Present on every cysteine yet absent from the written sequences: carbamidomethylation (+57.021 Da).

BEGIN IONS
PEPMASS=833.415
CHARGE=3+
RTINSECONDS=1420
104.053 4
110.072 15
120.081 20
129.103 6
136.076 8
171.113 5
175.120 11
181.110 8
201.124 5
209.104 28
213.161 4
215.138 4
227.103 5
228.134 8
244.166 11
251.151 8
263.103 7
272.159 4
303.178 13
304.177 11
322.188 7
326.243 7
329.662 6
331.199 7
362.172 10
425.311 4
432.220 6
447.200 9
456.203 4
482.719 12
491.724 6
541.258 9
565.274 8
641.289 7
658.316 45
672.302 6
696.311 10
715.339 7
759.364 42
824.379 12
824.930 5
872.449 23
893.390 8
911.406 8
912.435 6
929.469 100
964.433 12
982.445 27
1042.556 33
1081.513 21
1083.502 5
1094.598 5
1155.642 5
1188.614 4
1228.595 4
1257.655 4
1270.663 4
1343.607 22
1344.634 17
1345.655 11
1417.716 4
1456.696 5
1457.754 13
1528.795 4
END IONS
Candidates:
- IHNAEMQSAVFDILGITPEEQR (confidence 0.98)
Modifications: none; Molecular formula: C108H172N30O36S; Calculated monoisotopic mass: 2497.2271 Da; Matched intensity: 74%; Bonds covered: 17 of 21; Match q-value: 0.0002; Source protein: Aspartate--tRNA ligase (aspS, Q9KSU0); Residues: 490-511; Taxon: Vibrio cholerae; Stretches of unproven order: I1-H2, N3-E5, P18-E19
Ions assigned: 104.053 = imm M | 110.072 = imm H | 120.081 = imm F | 171.113 = internal AV | 175.120 = y1 | 215.138 = internal IT | 227.103 = internal PE | 251.151 = b2 | 263.103 = internal FD | 272.159 = internal GIT | 303.178 = y2 | 329.662 = y5(2+) | 362.172 = internal VFD | 432.220 = y3 | 447.200 = b8-H2O(2+) | 456.203 = b8(2+) | 482.719 = b9-H2O(2+) | 491.724 = b9(2+) | 541.258 = b10(2+) | 565.274 = b5 | 641.289 = y5-NH3 | 658.316 = y5 | 672.302 = b12(2+) | 696.311 = b6 | 759.364 = y6 | 824.379 = b7 | 872.449 = y7 | 893.390 = b8-H2O | 911.406 = b8 | 912.435 = y8-NH3 | 929.469 = y8 | 964.433 = b9-H2O | 982.445 = b9 | 1042.556 = y9 | 1081.513 = b10 | 1155.642 = y10 | 1270.663 = y11 | 1343.607 = b12 | 1456.696 = b13

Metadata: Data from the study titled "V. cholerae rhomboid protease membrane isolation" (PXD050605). Sample organism: Vibrio cholerae O1 biovar El Tor str. N16961. The sample: strain: N16961; material: membrane fraction; fraction: gel band 10. Peptides were generated by digestion with trypsin. MS instrument: Orbitrap Fusion Lumos.